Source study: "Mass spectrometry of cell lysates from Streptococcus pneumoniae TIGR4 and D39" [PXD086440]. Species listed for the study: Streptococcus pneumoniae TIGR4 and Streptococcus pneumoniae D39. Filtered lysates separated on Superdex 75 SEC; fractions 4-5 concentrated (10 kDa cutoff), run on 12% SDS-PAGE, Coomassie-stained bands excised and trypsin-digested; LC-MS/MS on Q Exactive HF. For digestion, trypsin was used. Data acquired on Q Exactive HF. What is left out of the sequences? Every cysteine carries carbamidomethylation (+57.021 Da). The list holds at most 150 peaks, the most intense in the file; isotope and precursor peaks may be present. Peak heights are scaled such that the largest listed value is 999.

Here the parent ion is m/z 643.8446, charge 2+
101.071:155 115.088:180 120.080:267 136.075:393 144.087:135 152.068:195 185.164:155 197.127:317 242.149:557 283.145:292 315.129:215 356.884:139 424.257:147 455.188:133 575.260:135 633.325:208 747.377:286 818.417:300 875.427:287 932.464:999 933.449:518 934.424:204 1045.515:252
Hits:
1. AAVIGGANGTSNVR (prob. 90%)
Molecular formula: C52H91N19O19
Theoretical neutral mass: 1285.6739 Da
Explained intensity: 44%
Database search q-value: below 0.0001
Taxon: Streptococcus pneumoniae
Precursor neutral mass: 1285.675 Da
Order not fixed by the main ion series: A1-V3, G9-R14
Fragment annotation:
633.325 y6
747.377 y7
818.417 y8
875.427 y9
932.464 y10
242.149 b3
115.088 a2